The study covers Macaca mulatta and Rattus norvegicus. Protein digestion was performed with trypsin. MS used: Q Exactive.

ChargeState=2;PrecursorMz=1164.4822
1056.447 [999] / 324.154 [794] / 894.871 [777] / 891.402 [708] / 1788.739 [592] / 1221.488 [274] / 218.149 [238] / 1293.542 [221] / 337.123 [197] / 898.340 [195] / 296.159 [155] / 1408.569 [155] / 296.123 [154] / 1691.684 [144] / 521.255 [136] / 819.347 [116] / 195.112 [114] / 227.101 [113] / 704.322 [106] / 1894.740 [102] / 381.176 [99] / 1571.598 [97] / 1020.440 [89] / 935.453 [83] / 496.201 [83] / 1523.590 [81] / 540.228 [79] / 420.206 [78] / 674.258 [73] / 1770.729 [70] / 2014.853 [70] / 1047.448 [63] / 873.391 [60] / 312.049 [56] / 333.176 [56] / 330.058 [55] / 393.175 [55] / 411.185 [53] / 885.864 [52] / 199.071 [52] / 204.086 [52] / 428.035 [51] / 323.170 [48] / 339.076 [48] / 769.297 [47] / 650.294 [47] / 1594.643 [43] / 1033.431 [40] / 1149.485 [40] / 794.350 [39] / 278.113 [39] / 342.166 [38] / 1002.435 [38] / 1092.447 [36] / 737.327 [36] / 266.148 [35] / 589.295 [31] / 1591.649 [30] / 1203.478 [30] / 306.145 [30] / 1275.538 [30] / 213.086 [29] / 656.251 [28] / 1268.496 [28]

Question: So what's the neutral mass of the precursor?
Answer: A neutral mass of 2326.950 Da follows from (m/z − 1.00728) × 2.

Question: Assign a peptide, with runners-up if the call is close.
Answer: ESPPQ[Deamidated]PPADDGSEEPGSETSDAK (confident, 99%)

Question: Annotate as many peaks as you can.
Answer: 1056.447: y21++, 324.154: PPQ[Deamidated] internal, 894.871: y18++, 891.402: y9, 1788.739: y18, 218.149: y2, 1293.542: y13, 1408.569: y14, 296.123: b3-H2O, 1691.684: y17, 521.255: y5, 195.112: PP internal, 227.101: PQ[Deamidated] internal, 381.176: PPAD internal, 1020.440: y10, 496.201: PPADD internal, 1523.590: y15, 540.228: b5, 420.206: y4, 1770.729: y18-H2O, 2014.853: y20, 1047.448: y21-H2O++, 873.391: y9-H2O, 333.176: y3, 393.175: b4-H2O, 411.185: b4, 885.864: y18-H2O++, 199.071: b2-H2O, 650.294: y6, 1594.643: y16, 1149.485: y11, 794.350: y8, 1002.435: y10-H2O, 1092.447: b11, 737.327: y7, 266.148: PPA internal, 589.295: PPQ[Deamidated]PPA internal, 1591.649: b16, 1275.538: y13-H2O

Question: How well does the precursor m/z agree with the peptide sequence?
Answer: The calculated m/z comes out at 1164.4853, for an error of -2.7 ppm.

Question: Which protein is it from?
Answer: Microtubule-associated protein tau (Mapt, P19332, Rattus norvegicus), residues 34 to 56 (other genes whose proteins hold it: 1).